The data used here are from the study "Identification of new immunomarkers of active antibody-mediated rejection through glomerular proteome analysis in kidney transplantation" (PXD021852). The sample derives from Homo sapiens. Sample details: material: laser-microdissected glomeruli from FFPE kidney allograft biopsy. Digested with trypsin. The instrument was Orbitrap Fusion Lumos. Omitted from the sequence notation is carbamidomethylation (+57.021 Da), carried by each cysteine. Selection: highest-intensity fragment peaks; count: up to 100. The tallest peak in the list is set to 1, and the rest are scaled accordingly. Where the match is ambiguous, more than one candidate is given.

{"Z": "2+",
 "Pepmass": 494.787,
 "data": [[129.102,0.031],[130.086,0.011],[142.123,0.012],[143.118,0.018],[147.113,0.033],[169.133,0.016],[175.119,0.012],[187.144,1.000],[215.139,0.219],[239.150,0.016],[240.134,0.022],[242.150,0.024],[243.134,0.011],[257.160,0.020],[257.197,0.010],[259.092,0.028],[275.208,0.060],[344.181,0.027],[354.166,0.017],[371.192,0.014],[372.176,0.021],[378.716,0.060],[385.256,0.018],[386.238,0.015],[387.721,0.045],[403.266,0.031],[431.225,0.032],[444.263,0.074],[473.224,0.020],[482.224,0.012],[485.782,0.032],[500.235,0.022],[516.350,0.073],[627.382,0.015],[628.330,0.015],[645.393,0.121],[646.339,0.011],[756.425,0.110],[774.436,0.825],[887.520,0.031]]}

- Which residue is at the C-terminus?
  K, lysine.

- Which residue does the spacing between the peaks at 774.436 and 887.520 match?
  The gap amounts to 113.084; the matching residue is leucine or isoleucine (L/I) at residue mass 113.084.

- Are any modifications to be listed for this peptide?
  No, none.

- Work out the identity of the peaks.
  147.113 (y(1)), 275.208 (y(2)), 403.266 (y(3)), 516.350 (y(4)), 645.393 (y(5)), 774.436 (y(6)), 387.721 (y(6)++), 887.520 (y(7)), 444.263 (y(7)++), 215.139 (b(2)), 344.181 (b(3)), 473.224 (b(4)), 129.102 (y(1)-H2O), 130.086 (y(1)-NH3), 257.197 (y(2)-H2O), 385.256 (y(3)-H2O), 386.238 (y(3)-NH3), 627.382 (y(5)-H2O), 756.425 (y(6)-H2O), 378.716 (y(6)-H2O++), 187.144 (a(2)), 485.782 (precursor-H2O++), 242.150 (int LQ), 243.134 (int IE), 257.160 (int QK), 259.092 (int EE), 354.166 (int IEE-H2O), 371.192 (int ELQ), 372.176 (int IEE), 500.235 (int EELQ)

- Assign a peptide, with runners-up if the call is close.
  1. TIEELQKK 99%